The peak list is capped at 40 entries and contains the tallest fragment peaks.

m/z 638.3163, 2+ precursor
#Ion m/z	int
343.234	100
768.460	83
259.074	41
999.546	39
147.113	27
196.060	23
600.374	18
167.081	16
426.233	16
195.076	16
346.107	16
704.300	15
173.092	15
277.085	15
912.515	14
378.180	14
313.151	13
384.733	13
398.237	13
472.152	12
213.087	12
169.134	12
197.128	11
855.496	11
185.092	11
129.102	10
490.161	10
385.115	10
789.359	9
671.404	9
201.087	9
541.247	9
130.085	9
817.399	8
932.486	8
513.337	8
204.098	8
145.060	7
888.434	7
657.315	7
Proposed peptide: EM(ox)SGSPASGIPVK
Match confidence: 99%
Mods: oxidation on M2 | Molecular formula: C53H90N14O20S | Intensity explained: 74% | Measured neutral mass: 1274.618 Da | Residues the ladder does not order: E1-M2, G9-I10, P11-V12
Labelled peaks: [(147.113, "y1"), (343.234, "y3"), (513.337, "y5"), (600.374, "y6"), (671.404, "y7"), (768.460, "y8"), (384.733, "y8^2"), (855.496, "y9"), (912.515, "y10"), (999.546, "y11"), (277.085, "b2"), (129.102, "y1-18"), (130.085, "y1-17"), (213.087, "b2-64"), (259.074, "b2-18"), (346.107, "b3-18"), (490.161, "b5-18"), (145.060, "internal SG"), (167.081, "internal SP-18"), (169.134, "internal PV-28"), (185.092, "internal SP"), (197.128, "internal PV"), (313.151, "internal GSPA"), (426.233, "internal PASGI")]

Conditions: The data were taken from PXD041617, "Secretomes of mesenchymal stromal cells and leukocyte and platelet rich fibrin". The sample material stems from Homo sapiens. Cleaved with trypsin. Recorded with HCD fragmentation (instrument: LTQ Orbitrap Elite).